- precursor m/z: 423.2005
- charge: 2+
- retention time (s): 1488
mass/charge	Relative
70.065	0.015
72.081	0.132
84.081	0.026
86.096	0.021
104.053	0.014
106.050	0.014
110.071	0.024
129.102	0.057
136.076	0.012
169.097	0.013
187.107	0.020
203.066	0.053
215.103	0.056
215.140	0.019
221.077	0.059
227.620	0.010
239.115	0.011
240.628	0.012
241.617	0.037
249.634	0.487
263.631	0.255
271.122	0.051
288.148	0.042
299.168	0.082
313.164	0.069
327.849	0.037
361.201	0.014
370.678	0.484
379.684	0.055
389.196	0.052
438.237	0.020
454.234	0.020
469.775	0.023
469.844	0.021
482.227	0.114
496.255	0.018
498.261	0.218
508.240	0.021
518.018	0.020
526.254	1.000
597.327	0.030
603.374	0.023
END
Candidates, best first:
- MRTHVDS	95%
Mods: none
Molecular formula: C33H56N12O12S
Monoisotopic mass: 844.3861 Da
Precursor mass error: +0.4 ppm
Share of listed intensity explained: 69%
Bond coverage: 5 of 6
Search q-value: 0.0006
Species: Mus musculus
Peptide ends: one end was not made by the enzyme
Identified fragments:
526.254	b4
370.678	b6++
263.631	b4++
498.261	a4
72.081	immonium V
313.164	b5++
221.077	y2
215.103	int VD
203.066	y2-H2O
389.196	b3
271.122	b2-NH3
288.148	b2
110.071	immonium H
508.240	b4-H2O
187.107	int VD-CO
104.053	immonium M
361.201	a3
106.050	y1
239.115	int TH

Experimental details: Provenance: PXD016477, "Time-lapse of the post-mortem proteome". The material is from Mus musculus. This study follows the proteome of the mouse mandible (dentary) through post-mortem time to see which cellular pathways persist or change after death. Dentaries from adult male mice kept at 21 °C after death were collected at 1, 3, 6, 24, 96, 168 and 720 h post-mortem, with three or four dentaries per time point, and compared by label-free spectral counting. Conditions of this sample: strain: CBB6F1; material: mandible (dentary); genotype: wild type; treatment: post-mortem at 21 °C; time: 24 h post-mortem. The protein sample was treated with trypsin for digestion. The experiment used Q Exactive as its mass spectrometer.